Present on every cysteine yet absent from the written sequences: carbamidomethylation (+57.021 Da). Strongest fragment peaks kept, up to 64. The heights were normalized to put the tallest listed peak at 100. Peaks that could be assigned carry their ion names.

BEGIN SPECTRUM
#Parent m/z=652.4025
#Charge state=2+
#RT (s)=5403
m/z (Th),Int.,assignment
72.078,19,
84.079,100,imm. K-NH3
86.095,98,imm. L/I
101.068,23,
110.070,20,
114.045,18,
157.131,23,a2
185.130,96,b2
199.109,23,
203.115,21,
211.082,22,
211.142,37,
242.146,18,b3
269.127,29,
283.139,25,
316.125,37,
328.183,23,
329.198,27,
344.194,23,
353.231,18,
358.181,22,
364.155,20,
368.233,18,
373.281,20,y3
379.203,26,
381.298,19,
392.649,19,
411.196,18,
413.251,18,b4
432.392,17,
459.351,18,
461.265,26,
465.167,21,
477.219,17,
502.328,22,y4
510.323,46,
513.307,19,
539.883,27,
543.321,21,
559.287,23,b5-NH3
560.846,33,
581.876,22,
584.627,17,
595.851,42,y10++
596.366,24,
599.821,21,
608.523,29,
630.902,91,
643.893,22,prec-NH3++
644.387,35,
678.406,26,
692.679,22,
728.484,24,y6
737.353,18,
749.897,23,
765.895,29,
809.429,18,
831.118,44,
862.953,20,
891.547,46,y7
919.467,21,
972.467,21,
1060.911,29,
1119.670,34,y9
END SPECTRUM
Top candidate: LAGK[Carbamyl]YLLELLK
Match confidence: high
Modified residues: carbamylation on K4 | Calculated mass: 1302.7911 Da | Error: -0.5 ppm | Cleavages seen: 7 of 10 | Stretches of unproven order: L9-K11

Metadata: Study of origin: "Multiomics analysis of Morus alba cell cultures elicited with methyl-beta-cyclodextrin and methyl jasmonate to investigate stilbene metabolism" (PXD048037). The sample analysed here came from Morus alba. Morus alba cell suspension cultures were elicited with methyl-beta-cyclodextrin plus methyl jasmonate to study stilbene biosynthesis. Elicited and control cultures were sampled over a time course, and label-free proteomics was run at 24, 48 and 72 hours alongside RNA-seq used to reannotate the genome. The sample was digested using trypsin. Acquired on 6550 iFunnel Q-TOF LC/MS with CID.